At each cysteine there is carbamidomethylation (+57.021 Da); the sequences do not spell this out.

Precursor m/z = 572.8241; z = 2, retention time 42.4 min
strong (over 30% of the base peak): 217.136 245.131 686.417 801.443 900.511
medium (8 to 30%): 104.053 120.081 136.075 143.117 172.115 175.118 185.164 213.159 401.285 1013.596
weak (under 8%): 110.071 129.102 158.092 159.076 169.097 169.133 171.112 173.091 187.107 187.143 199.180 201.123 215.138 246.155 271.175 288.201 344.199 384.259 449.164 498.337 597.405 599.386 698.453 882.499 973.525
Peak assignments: 104.053 M immonium, 143.117 int. GI-CO, 158.092 y1-NH3, 171.112 int. GI, 175.118 y1, 185.164 int. LV-CO, 213.159 int. LV, 217.136 a2, 245.131 b2, 271.175 y2-NH3, 288.201 y2, 344.199 b3, 384.259 y3-NH3, 401.285 y3, 686.417 y6, 801.443 y7, 882.499 y8-H2O, 900.511 y8, 1013.596 y9
Top hit: MLVDDGILLR - 99%
Modifications: none; Formula: C50H89N13O15S; Precursor error: +1.3 ppm; Cleavages seen: 7 of 9; Neutral mass: 1143.634 Da; Order not fixed by the main ion series: D5-I7

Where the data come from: Experimental condition: organism: Homo sapiens; material: ancient dental calculus; protein fraction: insoluble (GuHCl). The enzyme used for digestion was trypsin.